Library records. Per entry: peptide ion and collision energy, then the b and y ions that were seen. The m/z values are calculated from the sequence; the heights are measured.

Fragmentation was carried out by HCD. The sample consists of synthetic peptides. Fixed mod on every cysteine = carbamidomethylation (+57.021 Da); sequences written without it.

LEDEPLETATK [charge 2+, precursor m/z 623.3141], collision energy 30
147.113: 4.0 = y1
243.134: 62.0 = b2
248.160: 15.0 = y2
319.198: 4.0 = y3
358.161: 33.0 = b3
380.216: 16.0 = y7^2
420.245: 18.0 = y4
487.203: 9.0 = b4
502.251: 19.0 = y9^2
549.288: 10.0 = y5
584.256: 2.0 = b5
662.372: 5.0 = y6
759.425: 90.0 = y7
888.467: 17.0 = y8
1003.494: 100.0 = y9
1132.537: 20.0 = y10

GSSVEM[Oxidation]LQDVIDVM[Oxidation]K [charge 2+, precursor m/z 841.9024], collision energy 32
145.061: 4.0 = b2
147.113: 17.0 = y1
232.093: 18.0 = b3
294.148: 87.0 = y2
331.161: 8.0 = b4
393.217: 55.0 = y3
460.204: 8.0 = b5
508.244: 100.0 = y4
607.239: 8.0 = b6
612.304: 4.0 = y10^2
621.328: 55.0 = y5
676.825: 2.0 = y11^2
720.396: 23.0 = y6
835.423: 52.0 = y7
848.382: 4.0 = b8
963.482: 40.0 = y8
1062.477: 6.0 = b10
1076.566: 41.0 = y9
1175.561: 2.0 = b11
1223.601: 22.0 = y10
1290.588: 3.0 = b12
1352.644: 21.0 = y11

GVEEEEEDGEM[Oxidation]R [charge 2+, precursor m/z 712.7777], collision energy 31
157.097: 86.0 = b2
286.140: 32.0 = b3
415.182: 20.0 = b4
451.197: 32.0 = y3
544.225: 10.0 = b5
634.733: 12.0 = y10^2
752.288: 77.0 = y6
881.331: 100.0 = y7
1010.373: 87.0 = y8
1139.416: 59.0 = y9
1250.437: 15.0 = b11
1268.458: 32.0 = y10

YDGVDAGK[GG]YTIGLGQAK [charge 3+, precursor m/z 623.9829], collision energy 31
147.113: 8.0 = y1
218.150: 10.0 = y2
279.098: 29.0 = b2
336.119: 25.0 = b3
343.713: 3.0 = y7^2
346.208: 4.0 = y3
403.230: 26.0 = y4
516.314: 14.0 = y5
550.214: 5.0 = b5
573.336: 100.0 = y6
592.765: 1.0 = b10^2
596.838: 4.0 = y10^2
621.251: 3.0 = b6
625.349: 8.0 = y11^2
660.867: 7.0 = y12^2
686.420: 37.0 = y7
718.381: 11.0 = y13^2
767.915: 3.0 = y14^2
787.467: 35.0 = y8
796.426: 12.0 = y15^2
853.939: 7.0 = y16^2
920.411: 7.0 = b8
950.531: 34.0 = y9
1083.474: 3.0 = b9
1184.522: 2.0 = b10
1192.668: 3.0 = y10
1249.690: 6.0 = y11
1320.727: 1.0 = y12
1435.754: 1.0 = y13

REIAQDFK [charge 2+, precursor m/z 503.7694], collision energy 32
147.113: 19.0 = y1
294.181: 48.0 = y2
357.182: 1.0 = b6^2
399.235: 5.0 = b3
409.208: 2.0 = y3
470.272: 7.0 = b4
598.331: 9.0 = b5
608.304: 2.0 = y5
713.358: 100.0 = b6
721.388: 1.0 = y6
850.430: 1.0 = y7
860.426: 12.0 = b7

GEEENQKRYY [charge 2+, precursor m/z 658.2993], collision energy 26
187.071: 24.0 = b2
316.114: 22.0 = b3
345.145: 19.0 = y2
486.231: 29.0 = b8^2
500.746: 47.0 = y7^2
501.246: 62.0 = y3
565.267: 100.0 = y8^2
567.762: 62.0 = b9^2
629.341: 29.0 = y4
871.442: 56.0 = y6
1000.485: 28.0 = y7
1129.527: 27.0 = y8

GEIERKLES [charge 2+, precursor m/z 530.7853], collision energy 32
106.050: 17.3 = y1
187.071: 76.9 = b2
235.092: 11.5 = y2
300.155: 17.3 = b3
316.690: 7.7 = y5^2
381.211: 7.7 = y6^2
413.743: 71.1 = b7^2
437.753: 92.3 = y7^2
476.271: 5.8 = y4
478.264: 100.0 = b8^2
502.275: 23.1 = y8^2
585.299: 15.4 = b5
632.373: 40.4 = y5
713.394: 98.1 = b6
761.415: 96.1 = y6
826.478: 67.3 = b7
874.499: 94.2 = y7
955.521: 7.7 = b8

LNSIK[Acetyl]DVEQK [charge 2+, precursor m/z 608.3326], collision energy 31
147.113: 13.0 = y1
228.134: 47.0 = b2
275.171: 20.0 = y2
315.166: 25.0 = b3
394.711: 10.0 = y6^2
404.214: 15.0 = y3
451.253: 5.0 = y7^2
503.282: 25.0 = y4
618.309: 40.0 = y5
788.415: 100.0 = y6
901.499: 29.0 = y7
988.531: 77.0 = y8
1102.574: 18.0 = y9

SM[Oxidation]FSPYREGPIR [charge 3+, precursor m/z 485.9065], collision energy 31
175.119: 6.0 = y1
235.075: 11.0 = b2
382.143: 1.0 = b3
385.256: 1.0 = y3
442.277: 4.0 = y4
445.746: 2.0 = y7^2
494.272: 20.0 = y8^2
537.788: 29.0 = y9^2
571.320: 2.0 = y5
611.322: 100.0 = y10^2
684.840: 2.0 = y11^2

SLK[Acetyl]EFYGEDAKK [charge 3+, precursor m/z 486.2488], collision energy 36
147.113: 19.0 = y1
173.626: 3.0 = y3^2
201.123: 16.0 = b2
231.140: 1.0 = y4^2
275.208: 26.0 = y2
324.172: 6.0 = y6^2
346.245: 30.0 = y3
371.229: 50.0 = b3
405.703: 5.0 = y7^2
461.272: 30.0 = y4
500.271: 30.0 = b4
590.314: 14.0 = y5
647.336: 100.0 = y6
810.399: 33.0 = y7
957.468: 26.0 = y8
1086.510: 10.0 = y9